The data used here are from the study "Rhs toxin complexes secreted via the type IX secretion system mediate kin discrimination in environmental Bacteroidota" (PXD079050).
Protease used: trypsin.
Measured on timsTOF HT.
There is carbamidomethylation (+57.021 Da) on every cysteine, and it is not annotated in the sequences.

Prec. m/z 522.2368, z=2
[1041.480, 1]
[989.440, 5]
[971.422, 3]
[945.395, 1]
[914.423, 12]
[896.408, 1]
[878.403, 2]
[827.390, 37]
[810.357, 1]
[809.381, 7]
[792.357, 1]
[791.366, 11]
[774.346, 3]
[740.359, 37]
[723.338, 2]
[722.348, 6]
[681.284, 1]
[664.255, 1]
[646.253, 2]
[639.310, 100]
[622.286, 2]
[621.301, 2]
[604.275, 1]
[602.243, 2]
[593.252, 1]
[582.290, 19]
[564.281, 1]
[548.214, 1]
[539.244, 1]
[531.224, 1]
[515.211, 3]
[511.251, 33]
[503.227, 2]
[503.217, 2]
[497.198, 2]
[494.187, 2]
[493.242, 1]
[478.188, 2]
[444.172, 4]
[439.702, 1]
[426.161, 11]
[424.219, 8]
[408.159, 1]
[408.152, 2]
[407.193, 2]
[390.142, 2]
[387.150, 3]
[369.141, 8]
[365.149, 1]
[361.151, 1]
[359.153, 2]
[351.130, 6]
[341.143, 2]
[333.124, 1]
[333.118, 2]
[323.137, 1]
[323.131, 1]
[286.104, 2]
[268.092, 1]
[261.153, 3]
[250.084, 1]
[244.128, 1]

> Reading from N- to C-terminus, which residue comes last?
Residue: lysine (K).

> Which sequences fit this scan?
#1 ESSTGASYNK, confident, 99%

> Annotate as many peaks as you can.
261.153 [y_2]; 424.219 [y_3]; 511.251 [y_4]; 582.290 [y_5]; 639.310 [y_6]; 740.359 [y_7]; 827.390 [y_8]; 914.423 [y_9]; 244.128 [y_2-17]; 407.193 [y_3-17]; 493.242 [y_4-18]; 564.281 [y_5-18]; 621.301 [y_6-18]; 622.286 [y_6-17]; 722.348 [y_7-18]; 723.338 [y_7-17]; 809.381 [y_8-18]; 810.357 [y_8-17]; 896.408 [y_9-18]; 286.104 [b_3-18]; 387.150 [b_4-18]; 444.172 [b_5-18]; 515.211 [b_6-18]; 602.243 [b_7-18]; 365.149 [internal-SYN]